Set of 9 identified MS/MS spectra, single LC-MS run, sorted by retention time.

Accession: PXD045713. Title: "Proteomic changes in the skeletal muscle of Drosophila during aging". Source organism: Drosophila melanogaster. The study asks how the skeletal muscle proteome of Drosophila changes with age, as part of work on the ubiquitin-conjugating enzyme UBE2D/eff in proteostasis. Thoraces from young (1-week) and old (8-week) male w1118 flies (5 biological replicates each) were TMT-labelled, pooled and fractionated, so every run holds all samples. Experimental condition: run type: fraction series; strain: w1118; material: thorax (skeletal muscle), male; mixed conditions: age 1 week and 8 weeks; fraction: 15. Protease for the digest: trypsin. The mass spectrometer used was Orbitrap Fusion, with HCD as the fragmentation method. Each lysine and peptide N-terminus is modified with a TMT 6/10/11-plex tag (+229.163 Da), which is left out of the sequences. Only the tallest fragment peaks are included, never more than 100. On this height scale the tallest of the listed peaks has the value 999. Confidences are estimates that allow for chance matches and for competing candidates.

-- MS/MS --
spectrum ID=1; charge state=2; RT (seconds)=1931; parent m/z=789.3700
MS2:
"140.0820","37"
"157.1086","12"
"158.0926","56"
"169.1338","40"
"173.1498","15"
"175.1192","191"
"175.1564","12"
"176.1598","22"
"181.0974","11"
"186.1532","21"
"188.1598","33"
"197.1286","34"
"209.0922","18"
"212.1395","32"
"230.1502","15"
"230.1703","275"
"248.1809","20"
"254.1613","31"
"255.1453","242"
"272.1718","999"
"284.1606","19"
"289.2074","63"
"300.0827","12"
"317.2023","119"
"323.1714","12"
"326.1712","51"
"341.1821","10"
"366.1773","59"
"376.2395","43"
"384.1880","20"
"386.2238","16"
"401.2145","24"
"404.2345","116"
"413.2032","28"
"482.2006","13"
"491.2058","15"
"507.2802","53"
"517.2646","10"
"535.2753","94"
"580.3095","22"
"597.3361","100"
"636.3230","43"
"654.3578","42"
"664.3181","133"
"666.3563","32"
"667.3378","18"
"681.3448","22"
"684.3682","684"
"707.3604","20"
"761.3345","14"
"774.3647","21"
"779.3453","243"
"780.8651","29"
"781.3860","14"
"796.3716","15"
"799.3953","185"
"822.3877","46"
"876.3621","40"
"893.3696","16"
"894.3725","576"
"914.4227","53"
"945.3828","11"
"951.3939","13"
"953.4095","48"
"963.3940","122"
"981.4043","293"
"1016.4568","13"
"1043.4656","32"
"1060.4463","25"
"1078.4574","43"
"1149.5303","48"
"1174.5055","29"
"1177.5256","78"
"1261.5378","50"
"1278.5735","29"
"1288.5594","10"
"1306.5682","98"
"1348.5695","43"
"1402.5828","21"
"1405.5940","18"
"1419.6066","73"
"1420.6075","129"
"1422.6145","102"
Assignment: SSMEDDSPVEPR (confidence 0.99)
Bond coverage: 11 of 11
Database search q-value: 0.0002
Precursor neutral mass: 1576.725 Da
Labelled peaks: 157.1086: y(1)-18 | 158.0926: y(1)-17 | 169.1338: int(PV-28) | 175.1192: y(1) | 197.1286: int(PV) | 230.1703: cleaved tag | 254.1613: y(2)-18 | 255.1453: y(2)-17 | 272.1718: y(2) | 284.1606: int(SPV) | 289.2074: a(1) | 317.2023: b(1) | 326.1712: int(PVE) | 376.2395: a(2) | 384.1880: y(3)-17 | 386.2238: b(2)-18 | 401.2145: y(3) | 404.2345: b(2) | 413.2032: int(SPVE) | 507.2802: a(3) | 517.2646: b(3)-18 | 535.2753: b(3) | 580.3095: y(5)-17 | 597.3361: y(5) | 636.3230: a(4) | 664.3181: b(4) | 666.3563: y(6)-18 | 667.3378: y(6)-17 | 684.3682: y(6) | 761.3345: b(5)-18 | 779.3453: b(5) | 781.3860: y(7)-18 | 799.3953: y(7) | 876.3621: b(6)-18 | 894.3725: b(6) | 914.4227: y(8) | 953.4095: a(7) | 963.3940: b(7)-18 | 981.4043: b(7) | 1043.4656: y(9) | 1060.4463: b(8)-18 | 1078.4574: b(8) | 1149.5303: a(9) | 1174.5055: y(10) | 1177.5256: b(9) | 1261.5378: y(11) | 1278.5735: a(10) | 1288.5594: b(10)-18 | 1306.5682: b(10)

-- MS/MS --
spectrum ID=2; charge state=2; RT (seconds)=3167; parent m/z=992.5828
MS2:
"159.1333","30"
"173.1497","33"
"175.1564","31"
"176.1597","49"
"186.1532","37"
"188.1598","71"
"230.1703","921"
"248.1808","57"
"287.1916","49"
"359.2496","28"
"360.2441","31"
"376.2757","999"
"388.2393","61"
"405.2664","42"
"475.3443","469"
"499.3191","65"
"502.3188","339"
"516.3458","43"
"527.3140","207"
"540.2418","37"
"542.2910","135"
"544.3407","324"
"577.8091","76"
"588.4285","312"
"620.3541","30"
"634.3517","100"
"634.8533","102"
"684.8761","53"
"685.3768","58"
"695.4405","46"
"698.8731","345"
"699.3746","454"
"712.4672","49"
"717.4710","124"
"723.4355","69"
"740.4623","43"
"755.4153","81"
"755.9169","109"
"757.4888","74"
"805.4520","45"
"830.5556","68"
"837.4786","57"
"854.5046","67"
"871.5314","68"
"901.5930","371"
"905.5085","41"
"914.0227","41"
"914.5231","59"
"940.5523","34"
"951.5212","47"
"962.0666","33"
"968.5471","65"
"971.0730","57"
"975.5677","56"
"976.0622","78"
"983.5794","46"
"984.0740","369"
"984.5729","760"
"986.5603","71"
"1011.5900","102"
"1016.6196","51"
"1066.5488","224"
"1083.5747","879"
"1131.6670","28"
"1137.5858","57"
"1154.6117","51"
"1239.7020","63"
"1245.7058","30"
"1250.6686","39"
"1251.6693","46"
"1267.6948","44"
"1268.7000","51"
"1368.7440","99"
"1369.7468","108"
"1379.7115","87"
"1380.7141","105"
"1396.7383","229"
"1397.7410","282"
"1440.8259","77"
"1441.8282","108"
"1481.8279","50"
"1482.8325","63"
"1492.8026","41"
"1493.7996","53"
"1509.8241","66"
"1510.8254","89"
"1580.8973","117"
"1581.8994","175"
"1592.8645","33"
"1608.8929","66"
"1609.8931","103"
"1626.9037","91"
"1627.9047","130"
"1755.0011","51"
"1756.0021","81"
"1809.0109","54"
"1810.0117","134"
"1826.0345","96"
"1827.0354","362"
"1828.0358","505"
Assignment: GTRPVNNDALEIVK (confidence 0.99)
Bond coverage: 12 of 13
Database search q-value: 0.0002
Organism: Drosophila melanogaster
Precursor neutral mass: 1983.151 Da
Labelled peaks: 230.1703: cleaved tag | 287.1916: b(1) | 359.2496: y(1)-17 | 360.2441: a(2) | 376.2757: y(1) | 388.2393: b(2) | 475.3443: y(2) | 516.3458: a(3) | 527.3140: b(3)-17 | 540.2418: int(PVNND) | 542.2910: b(8)^2 | 544.3407: b(3) | 577.8091: b(9)^2 | 588.4285: y(3) | 634.3517: b(10)^2 | 634.8533: b(10)^2 iso1 | 698.8731: b(11)^2 | 699.3746: b(11)^2 iso1 | 712.4672: a(5) | 717.4710: y(4) | 723.4355: b(5)-17 | 740.4623: b(5) | 755.4153: b(12)^2 | 755.9169: b(12)^2 iso1 | 830.5556: y(5) | 837.4786: b(6)-17 | 854.5046: b(6) | 901.5930: y(6) | 940.5523: a(7) | 951.5212: b(7)-17 | 968.5471: b(7) | 983.5794: parent-18^2 | 984.0740: parent-17^2 | 984.5729: parent-17^2 iso1 | 1016.6196: y(7) | 1066.5488: b(8)-17 | 1083.5747: b(8) | 1137.5858: b(9)-17 | 1154.6117: b(9) | 1239.7020: a(10) | 1250.6686: b(10)-17 | 1251.6693: b(10)-17 iso1 | 1267.6948: b(10) | 1268.7000: b(10) iso1 | 1368.7440: a(11) | 1369.7468: a(11) iso1 | 1379.7115: b(11)-17 | 1380.7141: b(11)-17 iso1 | 1396.7383: b(11) | 1397.7410: b(11) iso1 | 1440.8259: y(11) | 1441.8282: y(11) iso1 | 1481.8279: a(12) | 1482.8325: a(12) iso1 | 1492.8026: b(12)-17 | 1493.7996: b(12)-17 iso1 | 1509.8241: b(12) | 1510.8254: b(12) iso1 | 1580.8973: a(13) | 1581.8994: a(13) iso1 | 1608.8929: b(13) | 1609.8931: b(13) iso1

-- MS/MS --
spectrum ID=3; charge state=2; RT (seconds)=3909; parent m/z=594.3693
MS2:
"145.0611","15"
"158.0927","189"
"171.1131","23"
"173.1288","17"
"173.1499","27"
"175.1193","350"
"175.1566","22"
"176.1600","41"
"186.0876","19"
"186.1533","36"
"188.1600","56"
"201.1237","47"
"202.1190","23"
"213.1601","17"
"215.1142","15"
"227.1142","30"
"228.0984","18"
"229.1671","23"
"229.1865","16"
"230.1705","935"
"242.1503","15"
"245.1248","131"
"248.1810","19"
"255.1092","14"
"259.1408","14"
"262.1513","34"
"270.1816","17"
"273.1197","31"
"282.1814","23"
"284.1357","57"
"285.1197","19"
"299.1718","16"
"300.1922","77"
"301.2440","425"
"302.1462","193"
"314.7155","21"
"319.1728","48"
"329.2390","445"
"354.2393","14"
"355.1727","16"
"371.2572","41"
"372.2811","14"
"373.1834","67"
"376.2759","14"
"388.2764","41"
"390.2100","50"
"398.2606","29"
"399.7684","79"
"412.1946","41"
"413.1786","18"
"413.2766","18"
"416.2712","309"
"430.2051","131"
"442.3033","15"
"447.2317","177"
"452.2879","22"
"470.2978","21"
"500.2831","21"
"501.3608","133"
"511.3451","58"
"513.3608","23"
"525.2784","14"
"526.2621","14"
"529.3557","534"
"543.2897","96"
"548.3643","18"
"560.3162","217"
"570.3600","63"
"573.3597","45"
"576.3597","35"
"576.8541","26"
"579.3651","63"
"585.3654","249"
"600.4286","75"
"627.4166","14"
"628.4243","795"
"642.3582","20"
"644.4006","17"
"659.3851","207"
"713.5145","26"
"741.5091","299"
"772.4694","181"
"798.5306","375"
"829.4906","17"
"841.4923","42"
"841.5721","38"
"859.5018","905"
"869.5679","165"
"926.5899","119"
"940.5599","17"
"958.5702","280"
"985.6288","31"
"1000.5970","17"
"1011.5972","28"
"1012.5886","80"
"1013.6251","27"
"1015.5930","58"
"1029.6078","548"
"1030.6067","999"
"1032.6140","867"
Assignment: VSLVLGAGSR (confidence 0.99)
Bond coverage: 9 of 9
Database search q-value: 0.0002
Organism: Drosophila melanogaster
Precursor neutral mass: 1186.724 Da
Labelled peaks: 145.0611: int(GS) | 158.0927: y(1)-17 | 171.1131: int(LG) | 173.1288: int(SL-28) | 175.1193: y(1) | 186.0876: int(GAG) | 201.1237: int(SL) | 213.1601: int(LV) | 215.1142: y(5)-18^2 | 230.1705: cleaved tag | 242.1503: int(LGA) | 245.1248: y(2)-17 | 262.1513: y(2) | 270.1816: int(VLG) | 273.1197: int(GAGS) | 282.1814: int(SLV-18) | 299.1718: int(LGAG) | 300.1922: int(SLV) | 301.2440: a(1) | 302.1462: y(3)-17 | 319.1728: y(3) | 329.2390: b(1) | 373.1834: y(4)-17 | 388.2764: a(2) | 390.2100: y(4) | 398.2606: b(2)-18 | 413.2766: int(SLVL) | 416.2712: b(2) | 430.2051: y(5)-17 | 447.2317: y(5) | 501.3608: a(3) | 511.3451: b(3)-18 | 529.3557: b(3) | 543.2897: y(6)-17 | 560.3162: y(6) | 585.3654: parent-18^2 | 600.4286: a(4) | 628.4243: b(4) | 642.3582: y(7)-17 | 659.3851: y(7) | 713.5145: a(5) | 741.5091: b(5) | 772.4694: y(8) | 798.5306: b(6) | 841.4923: y(9)-18 | 841.5721: a(7) | 859.5018: y(9) | 869.5679: b(7) | 926.5899: b(8) | 985.6288: a(9) | 1013.6251: b(9)

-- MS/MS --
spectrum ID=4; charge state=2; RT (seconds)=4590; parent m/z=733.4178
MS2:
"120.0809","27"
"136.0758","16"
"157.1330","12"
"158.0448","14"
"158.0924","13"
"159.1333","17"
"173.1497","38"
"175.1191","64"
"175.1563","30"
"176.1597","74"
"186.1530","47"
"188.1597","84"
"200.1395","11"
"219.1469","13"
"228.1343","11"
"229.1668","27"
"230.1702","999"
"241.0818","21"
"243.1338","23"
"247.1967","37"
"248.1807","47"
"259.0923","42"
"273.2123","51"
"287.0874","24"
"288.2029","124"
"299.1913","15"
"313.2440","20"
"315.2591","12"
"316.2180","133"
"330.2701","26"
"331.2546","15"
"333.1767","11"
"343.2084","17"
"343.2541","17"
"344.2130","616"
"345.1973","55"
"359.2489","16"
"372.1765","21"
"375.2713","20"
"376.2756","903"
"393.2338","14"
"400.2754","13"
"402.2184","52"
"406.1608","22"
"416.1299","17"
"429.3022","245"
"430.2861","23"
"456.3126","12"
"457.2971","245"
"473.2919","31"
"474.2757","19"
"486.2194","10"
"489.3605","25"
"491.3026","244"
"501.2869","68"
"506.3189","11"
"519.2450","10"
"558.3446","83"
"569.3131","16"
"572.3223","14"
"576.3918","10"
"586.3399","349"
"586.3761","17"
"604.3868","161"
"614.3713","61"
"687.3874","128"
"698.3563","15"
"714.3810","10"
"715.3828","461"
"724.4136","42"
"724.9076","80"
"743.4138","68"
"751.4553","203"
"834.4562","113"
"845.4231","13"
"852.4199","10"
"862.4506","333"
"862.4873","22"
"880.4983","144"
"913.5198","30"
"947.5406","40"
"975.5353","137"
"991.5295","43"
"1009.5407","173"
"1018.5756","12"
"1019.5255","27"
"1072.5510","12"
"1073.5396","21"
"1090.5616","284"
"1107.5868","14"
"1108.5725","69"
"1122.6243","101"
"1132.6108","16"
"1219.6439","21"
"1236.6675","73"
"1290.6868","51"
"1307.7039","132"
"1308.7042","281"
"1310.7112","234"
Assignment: NIEEFIDK (confidence 0.99)
Bond coverage: 7 of 7
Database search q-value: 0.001
Organism: Drosophila melanogaster
Precursor neutral mass: 1464.821 Da
Labelled peaks: 120.0809: imm(F) | 230.1702: cleaved tag | 241.0818: int(EE-18) | 243.1338: int(IE) | 259.0923: int(EE) | 316.2180: a(1) | 344.2130: b(1) | 359.2489: y(1)-17 | 372.1765: int(IEE) | 376.2756: y(1) | 406.1608: int(EEF) | 429.3022: a(2) | 457.2971: b(2) | 473.2919: y(2)-18 | 474.2757: y(2)-17 | 491.3026: y(2) | 519.2450: int(IEEF) | 558.3446: a(3) | 569.3131: b(3)-17 | 586.3399: b(3) | 586.3761: y(3)-18 | 604.3868: y(3) | 687.3874: a(4) | 698.3563: b(4)-17 | 715.3828: b(4) | 724.4136: parent-18^2 | 724.9076: parent-17^2 | 751.4553: y(4) | 834.4562: a(5) | 845.4231: b(5)-17 | 862.4506: b(5) | 862.4873: y(5)-18 | 880.4983: y(5) | 947.5406: a(6) | 975.5353: b(6) | 991.5295: y(6)-18 | 1009.5407: y(6) | 1072.5510: b(7)-18 | 1073.5396: b(7)-17 | 1090.5616: b(7) | 1122.6243: y(7)

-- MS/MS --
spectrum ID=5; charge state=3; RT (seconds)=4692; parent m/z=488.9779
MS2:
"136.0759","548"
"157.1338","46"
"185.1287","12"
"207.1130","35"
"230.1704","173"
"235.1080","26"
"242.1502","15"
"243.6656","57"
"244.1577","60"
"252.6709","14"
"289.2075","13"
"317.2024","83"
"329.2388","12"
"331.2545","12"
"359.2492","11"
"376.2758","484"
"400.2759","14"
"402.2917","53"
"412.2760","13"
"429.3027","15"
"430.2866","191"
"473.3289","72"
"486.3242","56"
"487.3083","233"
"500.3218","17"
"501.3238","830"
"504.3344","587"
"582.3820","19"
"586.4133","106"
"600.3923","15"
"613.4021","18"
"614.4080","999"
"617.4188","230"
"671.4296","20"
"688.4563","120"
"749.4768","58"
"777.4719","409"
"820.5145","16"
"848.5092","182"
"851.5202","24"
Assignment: SIAIYALQK (confidence 0.99)
Bond coverage: 8 of 8
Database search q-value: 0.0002
Precursor neutral mass: 1463.912 Da
Labelled peaks: 136.0759: imm(Y) | 157.1338: int(IA-28) | 185.1287: int(IA) | 207.1130: int(YA-28) | 230.1704: cleaved tag | 235.1080: int(YA) | 242.1502: int(LQ) | 244.1577: y(2)-17^2 | 252.6709: y(2)^2 | 289.2075: a(1) | 317.2024: b(1) | 359.2492: y(1)-17 | 376.2758: y(1) | 402.2917: a(2) | 412.2760: b(2)-18 | 430.2866: b(2) | 473.3289: a(3) | 486.3242: y(2)-18 | 487.3083: y(2)-17 | 501.3238: b(3) | 504.3344: y(2) | 586.4133: a(4) | 600.3923: y(3)-17 | 614.4080: b(4) | 617.4188: y(3) | 671.4296: y(4)-17 | 688.4563: y(4) | 749.4768: a(5) | 777.4719: b(5) | 820.5145: a(6) | 848.5092: b(6) | 851.5202: y(5)

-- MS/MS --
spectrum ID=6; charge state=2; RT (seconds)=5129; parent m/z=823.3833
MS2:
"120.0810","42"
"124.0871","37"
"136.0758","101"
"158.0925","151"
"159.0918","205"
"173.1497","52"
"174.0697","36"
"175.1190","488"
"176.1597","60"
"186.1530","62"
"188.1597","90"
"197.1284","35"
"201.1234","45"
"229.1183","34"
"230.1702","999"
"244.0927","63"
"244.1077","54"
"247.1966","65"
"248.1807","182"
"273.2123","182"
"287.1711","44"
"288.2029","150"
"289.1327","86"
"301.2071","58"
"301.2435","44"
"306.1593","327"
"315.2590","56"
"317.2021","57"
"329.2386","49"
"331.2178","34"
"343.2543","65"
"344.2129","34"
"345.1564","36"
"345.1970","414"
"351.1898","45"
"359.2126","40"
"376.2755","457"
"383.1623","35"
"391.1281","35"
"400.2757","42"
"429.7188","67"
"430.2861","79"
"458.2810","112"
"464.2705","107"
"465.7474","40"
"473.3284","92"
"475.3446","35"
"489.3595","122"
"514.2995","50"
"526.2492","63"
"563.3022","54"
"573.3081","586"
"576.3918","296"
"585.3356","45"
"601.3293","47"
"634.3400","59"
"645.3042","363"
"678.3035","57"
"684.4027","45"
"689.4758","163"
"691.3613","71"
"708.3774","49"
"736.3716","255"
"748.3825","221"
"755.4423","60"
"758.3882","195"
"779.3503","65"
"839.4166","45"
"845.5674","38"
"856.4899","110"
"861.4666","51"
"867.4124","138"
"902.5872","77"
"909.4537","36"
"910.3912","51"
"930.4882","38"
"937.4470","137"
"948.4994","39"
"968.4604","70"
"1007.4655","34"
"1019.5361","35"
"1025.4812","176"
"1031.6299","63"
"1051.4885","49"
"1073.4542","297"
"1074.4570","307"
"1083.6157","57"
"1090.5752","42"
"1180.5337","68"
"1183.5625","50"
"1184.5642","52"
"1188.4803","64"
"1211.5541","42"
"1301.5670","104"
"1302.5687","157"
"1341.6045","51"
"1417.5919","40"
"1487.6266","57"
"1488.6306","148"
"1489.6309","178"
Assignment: DLDYMTGWEMR (confidence 0.99)
Bond coverage: 10 of 10
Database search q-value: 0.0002
Precursor neutral mass: 1644.752 Da
Labelled peaks: 136.0758: imm(Y) | 158.0925: y(1)-17 | 159.0918: imm(W) | 175.1190: y(1) | 230.1702: cleaved tag | 289.1327: y(2)-17 | 306.1593: y(2) | 317.2021: a(1) | 345.1564: int(TGW) | 345.1970: b(1) | 430.2861: a(2) | 458.2810: b(2) | 573.3081: b(3) | 678.3035: y(5) | 708.3774: a(4) | 736.3716: b(4) | 779.3503: y(6) | 839.4166: a(5) | 867.4124: b(5) | 910.3912: y(7) | 968.4604: b(6) | 1007.4655: b(7)-18 | 1025.4812: b(7) | 1073.4542: y(8) | 1074.4570: y(8) iso1 | 1183.5625: a(8) | 1184.5642: a(8) iso1 | 1188.4803: y(9) | 1211.5541: b(8) | 1301.5670: y(10) | 1302.5687: y(10) iso1

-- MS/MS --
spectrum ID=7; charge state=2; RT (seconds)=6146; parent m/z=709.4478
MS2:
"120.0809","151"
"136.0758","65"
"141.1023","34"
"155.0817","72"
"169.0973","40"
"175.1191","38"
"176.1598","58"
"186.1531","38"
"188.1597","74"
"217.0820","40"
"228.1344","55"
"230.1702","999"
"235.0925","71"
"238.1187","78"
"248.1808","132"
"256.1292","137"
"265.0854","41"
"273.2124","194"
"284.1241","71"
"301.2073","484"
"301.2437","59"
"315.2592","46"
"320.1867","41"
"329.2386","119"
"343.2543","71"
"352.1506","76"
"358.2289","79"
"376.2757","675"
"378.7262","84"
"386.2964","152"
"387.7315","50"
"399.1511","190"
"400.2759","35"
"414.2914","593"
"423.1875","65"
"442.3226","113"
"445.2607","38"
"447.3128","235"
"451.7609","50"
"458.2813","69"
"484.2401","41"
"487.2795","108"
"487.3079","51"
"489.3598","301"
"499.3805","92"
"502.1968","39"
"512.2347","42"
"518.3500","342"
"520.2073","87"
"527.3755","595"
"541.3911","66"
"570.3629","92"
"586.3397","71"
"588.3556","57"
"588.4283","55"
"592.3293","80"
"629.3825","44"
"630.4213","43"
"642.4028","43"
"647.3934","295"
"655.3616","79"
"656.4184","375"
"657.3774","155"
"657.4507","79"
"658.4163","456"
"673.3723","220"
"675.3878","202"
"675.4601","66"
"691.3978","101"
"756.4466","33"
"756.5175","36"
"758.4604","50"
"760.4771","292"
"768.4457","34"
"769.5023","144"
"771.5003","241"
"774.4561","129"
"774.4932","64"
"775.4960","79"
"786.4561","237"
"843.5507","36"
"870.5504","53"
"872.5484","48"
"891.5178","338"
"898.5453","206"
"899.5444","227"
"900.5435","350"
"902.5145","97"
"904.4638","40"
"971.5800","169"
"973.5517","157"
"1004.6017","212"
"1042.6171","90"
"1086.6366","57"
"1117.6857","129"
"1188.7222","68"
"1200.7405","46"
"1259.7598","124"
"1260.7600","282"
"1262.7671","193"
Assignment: ALLMLEAAK (confidence 0.99)
Bond coverage: 8 of 8
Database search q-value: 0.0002
Organism: Drosophila melanogaster
Precursor neutral mass: 1416.881 Da
Labelled peaks: 230.1702: cleaved tag | 273.2124: a(1) | 301.2073: b(1) | 376.2757: y(1) | 386.2964: a(2) | 414.2914: b(2) | 447.3128: y(2) | 499.3805: a(3) | 518.3500: y(3) | 527.3755: b(3) | 629.3825: y(4)-18 | 630.4213: a(4) | 647.3934: y(4) | 658.4163: b(4) | 760.4771: y(5) | 771.5003: b(5) | 872.5484: a(6) | 891.5178: y(6) | 900.5435: b(6) | 971.5800: b(7) | 1004.6017: y(7) | 1042.6171: b(8) | 1117.6857: y(8)

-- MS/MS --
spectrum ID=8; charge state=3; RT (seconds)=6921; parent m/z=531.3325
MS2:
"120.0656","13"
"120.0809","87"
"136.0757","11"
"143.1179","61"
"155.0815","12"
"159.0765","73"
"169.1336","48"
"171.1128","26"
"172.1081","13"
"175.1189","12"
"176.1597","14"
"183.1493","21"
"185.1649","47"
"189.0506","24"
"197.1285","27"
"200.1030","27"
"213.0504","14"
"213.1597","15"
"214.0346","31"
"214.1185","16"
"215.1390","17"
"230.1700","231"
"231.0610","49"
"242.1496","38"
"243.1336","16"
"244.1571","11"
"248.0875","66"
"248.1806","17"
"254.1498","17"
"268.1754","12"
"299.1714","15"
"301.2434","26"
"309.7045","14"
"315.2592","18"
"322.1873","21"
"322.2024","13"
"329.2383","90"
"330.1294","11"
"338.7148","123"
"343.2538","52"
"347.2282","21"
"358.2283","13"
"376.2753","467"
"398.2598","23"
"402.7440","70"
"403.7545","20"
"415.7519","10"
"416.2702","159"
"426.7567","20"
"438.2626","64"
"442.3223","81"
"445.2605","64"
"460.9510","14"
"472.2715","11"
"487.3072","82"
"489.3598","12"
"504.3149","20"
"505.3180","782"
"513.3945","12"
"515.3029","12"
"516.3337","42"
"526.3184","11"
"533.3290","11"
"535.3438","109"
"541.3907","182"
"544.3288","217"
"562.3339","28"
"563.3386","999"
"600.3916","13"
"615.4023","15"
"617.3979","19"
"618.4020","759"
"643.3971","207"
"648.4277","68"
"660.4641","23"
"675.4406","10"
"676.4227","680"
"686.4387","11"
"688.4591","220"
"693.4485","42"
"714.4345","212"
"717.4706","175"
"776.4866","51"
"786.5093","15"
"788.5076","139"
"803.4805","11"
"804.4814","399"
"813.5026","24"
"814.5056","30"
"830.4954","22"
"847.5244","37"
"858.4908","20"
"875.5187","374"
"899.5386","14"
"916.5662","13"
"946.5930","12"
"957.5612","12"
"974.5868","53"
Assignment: VSFIQAVIEK (confidence 0.99)
Bond coverage: 9 of 9
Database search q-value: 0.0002
Organism: Drosophila melanogaster
Precursor neutral mass: 1590.976 Da
Labelled peaks: 120.0809: imm(F) | 143.1179: int(AV-28) | 171.1128: int(AV) | 172.1081: int(QA-28) | 185.1649: int(VI-28) | 200.1030: int(QA) | 213.1597: int(VI) | 215.1390: int(IE-28) | 230.1700: cleaved tag | 242.1496: int(IQ) | 243.1336: int(IE) | 244.1571: y(2)-18^2 | 299.1714: int(QAV) | 301.2434: a(1) | 309.7045: y(3)^2 | 329.2383: b(1) | 376.2753: y(1) | 398.2598: b(2)-18 | 416.2702: b(2) | 487.3072: y(2)-18 | 505.3180: y(2) | 535.3438: a(3) | 563.3386: b(3) | 600.3916: y(3)-18 | 618.4020: y(3) | 648.4277: a(4) | 676.4227: b(4) | 717.4706: y(4) | 776.4866: a(5) | 788.5076: y(5) | 804.4814: b(5) | 847.5244: a(6) | 858.4908: b(6)-17 | 875.5187: b(6) | 899.5386: y(6)-17 | 916.5662: y(6) | 946.5930: a(7) | 957.5612: b(7)-17 | 974.5868: b(7)

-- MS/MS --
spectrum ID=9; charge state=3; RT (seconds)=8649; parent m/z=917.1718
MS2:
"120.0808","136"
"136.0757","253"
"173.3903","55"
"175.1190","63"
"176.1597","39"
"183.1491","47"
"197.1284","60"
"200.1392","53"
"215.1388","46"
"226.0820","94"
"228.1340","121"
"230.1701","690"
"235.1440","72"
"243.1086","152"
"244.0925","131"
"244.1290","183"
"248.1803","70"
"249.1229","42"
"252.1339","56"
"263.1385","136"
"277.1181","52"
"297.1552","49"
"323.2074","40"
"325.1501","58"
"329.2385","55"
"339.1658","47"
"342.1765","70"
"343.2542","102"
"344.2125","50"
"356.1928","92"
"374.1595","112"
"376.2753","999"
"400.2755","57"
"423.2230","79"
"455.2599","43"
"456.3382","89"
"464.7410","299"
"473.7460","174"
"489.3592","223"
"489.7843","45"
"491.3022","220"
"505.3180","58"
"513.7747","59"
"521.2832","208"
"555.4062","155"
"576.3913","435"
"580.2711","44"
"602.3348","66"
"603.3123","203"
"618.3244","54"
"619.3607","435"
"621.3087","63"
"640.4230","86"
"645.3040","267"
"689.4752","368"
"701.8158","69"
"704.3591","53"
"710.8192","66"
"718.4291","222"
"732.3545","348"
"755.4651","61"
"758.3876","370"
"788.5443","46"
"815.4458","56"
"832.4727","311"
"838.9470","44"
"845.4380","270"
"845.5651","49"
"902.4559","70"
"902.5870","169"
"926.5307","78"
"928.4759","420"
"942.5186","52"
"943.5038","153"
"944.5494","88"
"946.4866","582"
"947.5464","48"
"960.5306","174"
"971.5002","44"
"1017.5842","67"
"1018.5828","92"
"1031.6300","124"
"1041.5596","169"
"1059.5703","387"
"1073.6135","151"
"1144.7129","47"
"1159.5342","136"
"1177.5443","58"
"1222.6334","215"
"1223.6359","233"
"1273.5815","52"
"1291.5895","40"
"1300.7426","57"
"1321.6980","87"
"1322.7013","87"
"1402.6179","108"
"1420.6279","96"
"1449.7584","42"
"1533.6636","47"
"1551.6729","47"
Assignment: NMQELTIYVQNLLQNVQDK (confidence 0.99)
Bond coverage: 16 of 18
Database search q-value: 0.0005
Precursor neutral mass: 2748.494 Da
Labelled peaks: 136.0757: imm(Y) | 197.1284: int(LT-18) | 200.1392: int(VQ-28) | 215.1388: int(LT) | 228.1340: int(VQ) | 230.1701: cleaved tag | 235.1440: int(YV-28) | 243.1086: int(QN) | 244.0925: int(QD) | 263.1385: int(YV) | 342.1765: int(VQN) | 344.2125: b(1) | 356.1928: int(QNL) | 376.2753: y(1) | 455.2599: int(VQNL) | 491.3022: y(2) | 602.3348: y(3)-17 | 603.3123: b(3) | 619.3607: y(3) | 704.3591: a(4) | 718.4291: y(4) | 732.3545: b(4) | 815.4458: y(5)-17 | 832.4727: y(5) | 845.4380: b(5) | 928.4759: b(6)-18 | 942.5186: y(6)-18 | 943.5038: y(6)-17 | 946.4866: b(6) | 960.5306: y(6) | 1041.5596: b(7)-18 | 1059.5703: b(7) | 1073.6135: y(7) | 1222.6334: b(8) | 1223.6359: b(8) iso1 | 1300.7426: y(9) | 1321.6980: b(9) | 1322.7013: b(9) iso1 | 1449.7584: b(10)